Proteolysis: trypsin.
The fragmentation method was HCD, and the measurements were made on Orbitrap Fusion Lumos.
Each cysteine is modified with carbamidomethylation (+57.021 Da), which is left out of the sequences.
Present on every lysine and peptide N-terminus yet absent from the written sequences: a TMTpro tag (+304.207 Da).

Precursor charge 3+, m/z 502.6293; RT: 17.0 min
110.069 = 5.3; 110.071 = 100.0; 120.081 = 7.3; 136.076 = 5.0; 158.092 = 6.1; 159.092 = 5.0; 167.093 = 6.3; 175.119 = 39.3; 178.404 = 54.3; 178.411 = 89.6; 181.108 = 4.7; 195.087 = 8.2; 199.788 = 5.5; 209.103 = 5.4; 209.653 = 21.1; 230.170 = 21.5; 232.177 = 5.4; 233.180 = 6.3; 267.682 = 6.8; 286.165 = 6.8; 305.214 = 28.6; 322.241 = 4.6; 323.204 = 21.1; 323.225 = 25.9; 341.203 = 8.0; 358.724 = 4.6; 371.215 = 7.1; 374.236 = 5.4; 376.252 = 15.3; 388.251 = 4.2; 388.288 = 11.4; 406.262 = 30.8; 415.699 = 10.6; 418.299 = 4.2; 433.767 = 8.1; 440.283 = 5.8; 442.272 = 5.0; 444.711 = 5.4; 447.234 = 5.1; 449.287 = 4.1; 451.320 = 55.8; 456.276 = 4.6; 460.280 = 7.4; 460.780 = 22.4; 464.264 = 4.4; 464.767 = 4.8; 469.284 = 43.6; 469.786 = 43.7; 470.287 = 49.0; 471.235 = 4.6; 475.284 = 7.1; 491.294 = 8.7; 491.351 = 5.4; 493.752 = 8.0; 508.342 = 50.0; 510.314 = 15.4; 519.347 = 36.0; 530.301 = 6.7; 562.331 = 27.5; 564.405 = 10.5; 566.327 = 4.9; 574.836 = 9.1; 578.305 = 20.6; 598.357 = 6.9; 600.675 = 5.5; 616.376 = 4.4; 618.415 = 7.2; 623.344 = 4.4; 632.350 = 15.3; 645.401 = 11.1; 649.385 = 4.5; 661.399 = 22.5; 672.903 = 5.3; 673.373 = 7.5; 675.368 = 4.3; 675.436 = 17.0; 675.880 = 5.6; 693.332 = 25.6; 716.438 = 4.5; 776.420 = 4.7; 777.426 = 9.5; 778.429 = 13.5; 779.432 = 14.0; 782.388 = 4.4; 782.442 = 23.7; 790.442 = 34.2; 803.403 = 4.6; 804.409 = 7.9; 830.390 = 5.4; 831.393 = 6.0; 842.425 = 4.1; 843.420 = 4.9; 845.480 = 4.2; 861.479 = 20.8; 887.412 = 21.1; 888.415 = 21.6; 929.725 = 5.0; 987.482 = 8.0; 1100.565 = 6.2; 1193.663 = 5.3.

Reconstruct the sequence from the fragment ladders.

From precursor m/z 502.6293 and charge 3+, the neutral mass comes to 1504.866 Da.

The y series is read from the C-terminus and starts from water plus a proton (19.018):
y1 451.320: +432.302 = K(+304.21)
y2 508.342: +57.022 = G
y3 645.401: +137.059 = H
y4 716.438: +71.037 = A
y5 845.480: +129.042 = E
Delta (MH+ - last y): 660.39 = residues not identified by this step

We read the b series from the N-terminus, starting from a proton (1.007):
b1 376.252: +375.245 = A with the terminal +304.21
b2 562.331: +186.079 = W
b3 661.399: +99.068 = V
b4 790.442: +129.043 = E
b5 861.479: +71.037 = A
What remains between the final b ion and the whole peptide (MH+, less water)? 626.38 = residues not identified by this step

Result: AWVEAHGK, 1504.865 Da (calculated).

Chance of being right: 0.99
Fragment ions: {"immonium H": 110.071, "immonium W": 159.092, "intact tag": 305.214, "y3++": 323.204, "y4++": 358.724, "b1": 376.252, "y1": 451.320, "y6-NH3++": 464.264, "y6-NH3++ M+1": 464.767, "y2": 508.342, "b2": 562.331, "y3": 645.401, "b3": 661.399, "y4": 716.438, "b4": 790.442, "y5": 845.480, "b5": 861.479}